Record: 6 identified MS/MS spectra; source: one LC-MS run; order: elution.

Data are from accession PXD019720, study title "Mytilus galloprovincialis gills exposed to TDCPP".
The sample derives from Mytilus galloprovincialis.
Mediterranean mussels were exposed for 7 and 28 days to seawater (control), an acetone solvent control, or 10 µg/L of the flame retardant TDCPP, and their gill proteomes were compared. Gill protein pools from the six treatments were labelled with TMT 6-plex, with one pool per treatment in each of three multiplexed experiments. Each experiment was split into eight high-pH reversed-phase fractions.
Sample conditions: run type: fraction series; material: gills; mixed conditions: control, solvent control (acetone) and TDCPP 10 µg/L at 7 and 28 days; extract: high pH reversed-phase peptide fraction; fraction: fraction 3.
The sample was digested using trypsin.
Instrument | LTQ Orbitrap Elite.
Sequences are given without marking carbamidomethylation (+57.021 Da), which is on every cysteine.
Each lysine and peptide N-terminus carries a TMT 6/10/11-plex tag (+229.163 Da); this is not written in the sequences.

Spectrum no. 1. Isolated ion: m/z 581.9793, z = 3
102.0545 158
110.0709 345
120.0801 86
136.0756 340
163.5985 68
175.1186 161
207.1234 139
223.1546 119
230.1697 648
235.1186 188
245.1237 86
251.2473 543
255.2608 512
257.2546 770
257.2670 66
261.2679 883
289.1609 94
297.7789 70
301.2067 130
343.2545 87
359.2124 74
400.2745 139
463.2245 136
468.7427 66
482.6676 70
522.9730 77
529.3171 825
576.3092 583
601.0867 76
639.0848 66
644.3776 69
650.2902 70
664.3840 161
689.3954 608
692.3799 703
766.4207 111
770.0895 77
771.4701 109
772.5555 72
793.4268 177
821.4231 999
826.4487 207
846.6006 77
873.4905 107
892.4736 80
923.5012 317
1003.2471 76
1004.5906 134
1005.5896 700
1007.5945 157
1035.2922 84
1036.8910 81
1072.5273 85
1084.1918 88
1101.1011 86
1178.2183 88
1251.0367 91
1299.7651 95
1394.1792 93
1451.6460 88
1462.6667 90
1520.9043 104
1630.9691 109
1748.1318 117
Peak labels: 102.0545 is immonium E, 110.0709 is immonium H, 136.0756 is immonium Y, 175.1186 is y_1, 207.1234 is int PH-CO, 230.1697 is whole tag, 235.1186 is int PH, 245.1237 is y_2-NH3, 301.2067 is b_1, 400.2745 is b_2, 463.2245 is y_4, 529.3171 is b_3, 576.3092 is y_5, 664.3840 is a_4, 689.3954 is y_6, 692.3799 is b_4, 793.4268 is a_5, 821.4231 is b_5, 826.4487 is y_7, 923.5012 is y_8
Plausible peptides:
  AVEYEPHILNSSR (prob. 99%)
Molecular formula: C74[13C]4H123N20[15N]O24 | Backbone bonds with an ion: 10 of 12 | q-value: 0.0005 | Protein's organism: Mytilus galloprovincialis | Neutral mass: 1742.916 Da

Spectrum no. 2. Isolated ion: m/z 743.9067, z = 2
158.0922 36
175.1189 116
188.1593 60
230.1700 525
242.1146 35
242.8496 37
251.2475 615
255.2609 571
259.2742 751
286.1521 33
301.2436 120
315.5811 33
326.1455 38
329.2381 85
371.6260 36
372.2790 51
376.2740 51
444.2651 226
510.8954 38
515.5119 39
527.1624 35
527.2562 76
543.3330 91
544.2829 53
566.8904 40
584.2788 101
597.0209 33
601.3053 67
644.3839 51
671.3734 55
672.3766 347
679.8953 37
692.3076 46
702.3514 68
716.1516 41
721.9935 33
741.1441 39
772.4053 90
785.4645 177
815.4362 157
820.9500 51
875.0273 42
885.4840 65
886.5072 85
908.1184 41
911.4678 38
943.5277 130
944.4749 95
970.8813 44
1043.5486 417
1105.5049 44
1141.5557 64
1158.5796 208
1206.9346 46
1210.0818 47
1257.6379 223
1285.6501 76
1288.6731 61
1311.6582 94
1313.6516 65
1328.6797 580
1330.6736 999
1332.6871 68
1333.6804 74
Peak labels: 158.0922 is y_1-NH3, 175.1189 is y_1, 230.1700 is whole tag, 242.1146 is int GPS, 286.1521 is y_2-NH3, 301.2436 is a_1, 329.2381 is b_1, 444.2651 is b_2, 527.2562 is y_5-NH3, 543.3330 is b_3, 544.2829 is y_5, 584.2788 is y_6-NH3, 601.3053 is y_6, 644.3839 is a_4, 672.3766 is b_4, 702.3514 is y_7, 785.4645 is b_5, 815.4362 is y_8, 886.5072 is b_6, 943.5277 is b_7, 944.4749 is y_9, 1043.5486 is y_10, 1141.5557 is y_11-NH3, 1158.5796 is y_11
Plausible peptides:
  VDVEITGPSGQR (prob. 99%)
Molecular formula: C60[13C]4H108N17[15N]O22 | Backbone bonds with an ion: 8 of 11 | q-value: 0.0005 | Protein's organism: Mytilus galloprovincialis | Neutral mass: 1485.799 Da

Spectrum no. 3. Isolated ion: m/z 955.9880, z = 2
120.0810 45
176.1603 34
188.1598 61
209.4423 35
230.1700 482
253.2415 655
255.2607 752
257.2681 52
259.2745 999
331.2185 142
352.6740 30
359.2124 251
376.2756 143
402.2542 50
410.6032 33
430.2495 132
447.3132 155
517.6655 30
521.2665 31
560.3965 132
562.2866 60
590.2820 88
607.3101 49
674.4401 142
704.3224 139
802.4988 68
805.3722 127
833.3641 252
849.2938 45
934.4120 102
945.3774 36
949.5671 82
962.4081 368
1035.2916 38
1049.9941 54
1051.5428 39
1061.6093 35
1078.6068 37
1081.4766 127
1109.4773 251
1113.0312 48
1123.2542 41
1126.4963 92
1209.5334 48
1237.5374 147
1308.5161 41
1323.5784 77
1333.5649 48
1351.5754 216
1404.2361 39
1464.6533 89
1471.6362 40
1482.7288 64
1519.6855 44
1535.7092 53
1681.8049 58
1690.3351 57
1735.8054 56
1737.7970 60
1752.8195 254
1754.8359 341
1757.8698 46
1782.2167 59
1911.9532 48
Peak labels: 120.0810 is immonium F, 230.1700 is whole tag, 331.2185 is a_1, 359.2124 is b_1, 376.2756 is y_1, 402.2542 is a_2, 430.2495 is b_2, 447.3132 is y_2, 560.3965 is y_3, 562.2866 is a_3, 590.2820 is b_3, 674.4401 is y_4, 704.3224 is b_4, 802.4988 is y_5, 805.3722 is a_5, 833.3641 is b_5, 934.4120 is a_6, 945.3774 is b_6-NH3, 949.5671 is y_6, 962.4081 is b_6, 1078.6068 is y_7, 1081.4766 is a_7, 1109.4773 is b_7, 1209.5334 is a_8, 1237.5374 is b_8, 1323.5784 is a_9, 1333.5649 is b_9-H2O, 1351.5754 is b_9, 1464.6533 is b_10, 1535.7092 is b_11
Plausible peptides:
  EACNEEFQNLAK (prob. 99%)
Molecular formula: C76[13C]8H133N19[15N]2O27S | Backbone bonds with an ion: 11 of 11 | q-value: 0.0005 | Neutral mass: 1909.961 Da

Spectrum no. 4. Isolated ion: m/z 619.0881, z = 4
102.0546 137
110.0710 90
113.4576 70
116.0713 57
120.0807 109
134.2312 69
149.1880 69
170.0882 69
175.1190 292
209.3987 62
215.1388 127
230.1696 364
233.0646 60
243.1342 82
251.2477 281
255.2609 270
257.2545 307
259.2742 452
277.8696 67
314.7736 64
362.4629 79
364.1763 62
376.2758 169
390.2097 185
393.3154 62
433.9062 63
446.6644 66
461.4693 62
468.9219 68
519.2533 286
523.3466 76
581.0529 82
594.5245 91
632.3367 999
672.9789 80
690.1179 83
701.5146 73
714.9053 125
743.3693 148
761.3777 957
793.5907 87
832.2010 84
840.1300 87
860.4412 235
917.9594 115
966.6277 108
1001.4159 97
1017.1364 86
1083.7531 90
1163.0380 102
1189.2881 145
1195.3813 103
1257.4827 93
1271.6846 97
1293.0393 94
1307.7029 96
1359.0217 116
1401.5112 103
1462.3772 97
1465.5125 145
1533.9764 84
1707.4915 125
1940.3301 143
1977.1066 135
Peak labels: 102.0546 is immonium E, 175.1190 is y_1, 230.1696 is whole tag, 390.2097 is y_3, 519.2533 is y_4, 632.3367 is y_5, 714.9053 is b_8^2, 743.3693 is y_6-H2O, 761.3777 is y_6, 860.4412 is y_7
Plausible peptides:
  KLQQEVEDANVELESQR (prob. 90%)
Molecular formula: C99[13C]8H179N27[15N]2O37 | Backbone bonds with an ion: 7 of 16 | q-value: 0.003 | Protein's organism: Mytilus galloprovincialis | Neutral mass: 2472.323 Da

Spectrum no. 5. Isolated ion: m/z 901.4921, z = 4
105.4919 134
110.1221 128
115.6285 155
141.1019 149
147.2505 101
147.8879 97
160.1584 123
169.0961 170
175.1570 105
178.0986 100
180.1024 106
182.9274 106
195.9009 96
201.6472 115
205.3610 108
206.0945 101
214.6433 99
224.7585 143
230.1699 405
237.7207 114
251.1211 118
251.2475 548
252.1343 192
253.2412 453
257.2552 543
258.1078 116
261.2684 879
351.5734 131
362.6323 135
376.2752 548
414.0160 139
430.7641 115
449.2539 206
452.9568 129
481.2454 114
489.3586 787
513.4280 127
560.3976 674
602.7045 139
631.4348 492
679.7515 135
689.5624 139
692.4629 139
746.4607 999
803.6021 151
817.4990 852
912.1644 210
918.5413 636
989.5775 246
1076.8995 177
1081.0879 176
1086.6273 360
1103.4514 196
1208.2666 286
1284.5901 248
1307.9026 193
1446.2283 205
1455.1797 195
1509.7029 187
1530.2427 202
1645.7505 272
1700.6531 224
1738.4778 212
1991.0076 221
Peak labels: 230.1699 is whole tag, 258.1078 is int ADA, 376.2752 is y_1, 489.3586 is y_2, 560.3976 is y_3, 631.4348 is y_4, 746.4607 is y_5, 817.4990 is y_6, 918.5413 is y_7, 989.5775 is y_8, 1086.6273 is y_9
Plausible peptides:
  KEEKQEEEVDIDLEDPATADAALK (prob. 90%)
Molecular formula: C145[13C]16H264N32[15N]4O55 | Backbone bonds with an ion: 9 of 23 | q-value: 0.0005 | Protein's organism: Mytilus galloprovincialis | Neutral mass: 3601.939 Da

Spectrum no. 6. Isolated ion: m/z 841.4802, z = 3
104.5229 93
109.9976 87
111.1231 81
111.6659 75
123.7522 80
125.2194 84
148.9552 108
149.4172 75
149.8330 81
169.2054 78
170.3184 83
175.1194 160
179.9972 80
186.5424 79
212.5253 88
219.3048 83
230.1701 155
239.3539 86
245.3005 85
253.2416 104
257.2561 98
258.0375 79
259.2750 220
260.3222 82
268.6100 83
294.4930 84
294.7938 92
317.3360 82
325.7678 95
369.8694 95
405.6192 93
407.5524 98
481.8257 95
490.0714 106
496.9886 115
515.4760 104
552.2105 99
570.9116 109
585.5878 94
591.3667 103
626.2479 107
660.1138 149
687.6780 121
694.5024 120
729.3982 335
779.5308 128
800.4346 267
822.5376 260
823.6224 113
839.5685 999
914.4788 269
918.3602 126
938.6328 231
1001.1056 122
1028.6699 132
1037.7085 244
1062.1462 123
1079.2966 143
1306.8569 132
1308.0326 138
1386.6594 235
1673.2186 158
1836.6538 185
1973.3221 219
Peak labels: 175.1194 is y_1, 230.1701 is whole tag, 729.3982 is b_5, 800.4346 is b_6, 822.5376 is y_5-NH3, 839.5685 is y_5, 914.4788 is b_7, 938.6328 is y_6, 1037.7085 is y_7, 1386.6594 is b_11
Plausible peptides:
  LAAEDANEVEDVVVPPLKR (prob. 90%)
Molecular formula: C106[13C]8H190N26[15N]2O35 | Backbone bonds with an ion: 8 of 18 | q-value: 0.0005 | Protein's organism: Mytilus galloprovincialis | Neutral mass: 2521.419 Da